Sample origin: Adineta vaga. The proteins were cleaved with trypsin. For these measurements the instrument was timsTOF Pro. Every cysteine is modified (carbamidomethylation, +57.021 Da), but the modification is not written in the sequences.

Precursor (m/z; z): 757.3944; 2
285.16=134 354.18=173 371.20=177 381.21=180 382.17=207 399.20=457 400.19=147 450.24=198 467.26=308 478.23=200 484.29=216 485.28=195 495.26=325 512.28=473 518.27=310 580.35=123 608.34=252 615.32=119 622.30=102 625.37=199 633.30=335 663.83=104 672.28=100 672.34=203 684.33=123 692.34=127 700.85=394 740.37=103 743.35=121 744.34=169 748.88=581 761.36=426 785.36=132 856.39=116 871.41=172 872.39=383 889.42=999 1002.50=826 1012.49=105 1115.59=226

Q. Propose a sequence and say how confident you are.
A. IGNNLIQQDHYAK [very high]

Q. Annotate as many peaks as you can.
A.
381.21,y3
518.27,y4
633.30,y5
761.36,y6
889.42,y7
1002.50,y8
1115.59,y9
615.32,y10++
672.34,y11++
700.85,y12++
285.16,b3
399.20,b4
512.28,b5
625.37,b6
684.33,b12++
743.35,y6-H2O
744.34,y6-NH3
871.41,y7-H2O
872.39,y7-NH3
663.83,y11-NH3++
692.34,y12-NH3++
382.17,b4-NH3
495.26,b5-NH3
608.34,b6-NH3
371.20,a4
484.29,a5
748.88,precursor-NH3++

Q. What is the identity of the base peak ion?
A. mz=889.42; ion=y7; description=the last 7 residues (QQDHYAK), charge 1+